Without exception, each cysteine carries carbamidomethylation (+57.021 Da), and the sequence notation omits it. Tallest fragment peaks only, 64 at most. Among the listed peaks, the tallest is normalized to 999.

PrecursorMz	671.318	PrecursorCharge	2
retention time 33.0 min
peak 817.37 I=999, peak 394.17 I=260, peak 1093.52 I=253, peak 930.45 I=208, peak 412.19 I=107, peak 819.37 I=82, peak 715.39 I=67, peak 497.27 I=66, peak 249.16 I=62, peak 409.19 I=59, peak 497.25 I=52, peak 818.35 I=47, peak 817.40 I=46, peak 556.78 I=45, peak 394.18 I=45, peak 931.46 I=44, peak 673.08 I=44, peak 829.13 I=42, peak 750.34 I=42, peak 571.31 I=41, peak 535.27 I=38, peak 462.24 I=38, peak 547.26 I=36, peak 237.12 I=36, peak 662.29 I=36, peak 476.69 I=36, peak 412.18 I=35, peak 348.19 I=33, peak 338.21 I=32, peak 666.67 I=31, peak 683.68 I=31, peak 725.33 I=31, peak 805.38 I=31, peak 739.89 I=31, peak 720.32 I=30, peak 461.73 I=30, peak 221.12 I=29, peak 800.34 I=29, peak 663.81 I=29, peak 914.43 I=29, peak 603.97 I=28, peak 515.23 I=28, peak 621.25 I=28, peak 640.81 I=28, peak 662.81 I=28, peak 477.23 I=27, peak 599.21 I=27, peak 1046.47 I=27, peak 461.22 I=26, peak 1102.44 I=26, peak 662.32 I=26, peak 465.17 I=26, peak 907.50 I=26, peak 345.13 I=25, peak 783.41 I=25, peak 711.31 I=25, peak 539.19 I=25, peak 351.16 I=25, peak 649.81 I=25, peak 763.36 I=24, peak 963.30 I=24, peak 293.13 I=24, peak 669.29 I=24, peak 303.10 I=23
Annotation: 348.19 (y3), 477.23 (y4), 720.32 (y6), 817.37 (y7), 409.19 (y7(2+)), 930.45 (y8), 1093.52 (y9), 547.26 (y9(2+)), 412.19 (b3), 800.34 (y7-17), 394.17 (b3-18), 221.12 (a2), 662.32 (p-18(2+)), 662.81 (p-17(2+))
Putative peptide: FTYLPNEENSK [0.99]
Modified residues: none
Theoretical neutral mass: 1340.6248 Da
Share of listed intensity explained: 55%
Bonds covered: 6 of 10
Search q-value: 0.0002
Organism: Candidatus Lokiarchaeum
Measured neutral mass: 1340.621 Da

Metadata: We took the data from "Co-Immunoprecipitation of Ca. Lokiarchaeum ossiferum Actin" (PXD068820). The specimen is from Candidatus Lokiarchaeum ossiferum. Sample details: material: formaldehyde-crosslinked cell lysate; treatment: anti-Lokiactin antibody pull-down; extract: immunoprecipitation, on-bead digest. The protease here was trypsin. Acquisition was done on timsTOF HT.